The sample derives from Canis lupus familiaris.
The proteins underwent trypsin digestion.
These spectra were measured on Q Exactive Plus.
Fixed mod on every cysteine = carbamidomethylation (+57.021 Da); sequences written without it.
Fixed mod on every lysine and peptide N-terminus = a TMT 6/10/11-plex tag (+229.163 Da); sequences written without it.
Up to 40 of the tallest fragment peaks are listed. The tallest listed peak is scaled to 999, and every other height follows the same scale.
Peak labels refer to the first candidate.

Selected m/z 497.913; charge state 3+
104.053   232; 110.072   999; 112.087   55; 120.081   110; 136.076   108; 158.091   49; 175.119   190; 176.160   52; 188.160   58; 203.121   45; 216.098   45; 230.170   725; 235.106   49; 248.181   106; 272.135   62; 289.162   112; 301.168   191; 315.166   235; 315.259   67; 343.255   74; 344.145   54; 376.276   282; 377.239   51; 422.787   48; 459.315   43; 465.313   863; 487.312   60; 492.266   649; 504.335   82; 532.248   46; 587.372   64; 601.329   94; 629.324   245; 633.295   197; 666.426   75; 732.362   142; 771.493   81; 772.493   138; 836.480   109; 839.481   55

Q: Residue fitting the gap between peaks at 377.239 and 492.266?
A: It works out to 115.027, which fits aspartate (D) (residue mass 115.027).

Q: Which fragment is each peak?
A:
175.119	y1 +R
289.162	y2 +N
532.248	y4 +NE
633.295	y5 +T
732.362	y6 +V
377.239	b1 +F
492.266	b2 +D
629.324	b3 +H
315.166	b3^2+
158.091	y1-17
272.135	y2-17
601.329	a3
216.098	TN internal
104.053	M immonium
110.072	H immonium
112.087	R-17 immonium
120.081	F immonium
230.170	whole tag

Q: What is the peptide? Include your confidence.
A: FDHMVTNENR
Conf.: confident, 99%
Not ruled out: none

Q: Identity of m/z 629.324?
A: m/z 629.324 is identified as b3, representing the first 3 residues (FDH), charge 1+.

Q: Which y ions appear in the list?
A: y1, y2, y4, y5 and y6.